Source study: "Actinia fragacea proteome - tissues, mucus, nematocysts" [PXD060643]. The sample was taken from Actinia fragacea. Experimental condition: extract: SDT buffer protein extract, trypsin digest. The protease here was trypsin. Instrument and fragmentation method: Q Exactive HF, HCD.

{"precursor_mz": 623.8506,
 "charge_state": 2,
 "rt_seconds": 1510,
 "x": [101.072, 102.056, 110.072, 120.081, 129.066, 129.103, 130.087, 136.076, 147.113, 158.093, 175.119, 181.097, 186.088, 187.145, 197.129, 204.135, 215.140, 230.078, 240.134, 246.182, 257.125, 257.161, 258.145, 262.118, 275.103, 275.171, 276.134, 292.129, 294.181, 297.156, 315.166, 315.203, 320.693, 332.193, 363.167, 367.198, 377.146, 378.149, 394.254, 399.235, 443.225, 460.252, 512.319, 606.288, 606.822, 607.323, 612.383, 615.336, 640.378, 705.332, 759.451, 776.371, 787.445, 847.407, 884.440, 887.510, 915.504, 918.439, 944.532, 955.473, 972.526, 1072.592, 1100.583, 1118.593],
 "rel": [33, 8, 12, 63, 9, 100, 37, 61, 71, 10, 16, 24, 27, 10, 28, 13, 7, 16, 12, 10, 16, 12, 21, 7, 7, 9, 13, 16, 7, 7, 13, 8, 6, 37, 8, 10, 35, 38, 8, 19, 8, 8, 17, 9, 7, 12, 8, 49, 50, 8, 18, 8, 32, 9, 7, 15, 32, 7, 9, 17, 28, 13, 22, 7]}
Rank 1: RLEIQFQGQK
Reliability: 0.99
PTMs: none
Chemical formula: C55H91N17O16
Calculated mass: 1245.6830 Da
Precursor mass error: +2.9 ppm
Bond coverage: 7 of 9
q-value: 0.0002
Source protein: Uncharacterized protein LOC116293578 (LOC116293578, A0A6P8HWC7)
Assignments: 101.072 Q immonium; 102.056 E immonium; 120.081 F immonium; 129.103 y1-H2O; 130.087 y1-NH3; 147.113 y1; 158.093 internal-QG-CO; 186.088 internal-QG; 257.161 y2-H2O; 258.145 y2-NH3; 275.171 y2; 276.134 internal-QF; 315.166 y3-NH3; 320.693 b5^2+; 332.193 y3; 399.235 b3; 443.225 y4-NH3; 460.252 y4; 512.319 b4; 607.323 y5; 612.383 a5; 615.336 precursor-NH3^2+; 640.378 b5; 759.451 a6; 787.445 b6; 887.510 a7; 915.504 b7; 944.532 a8; 972.526 b8; 1072.592 a9; 1100.583 b9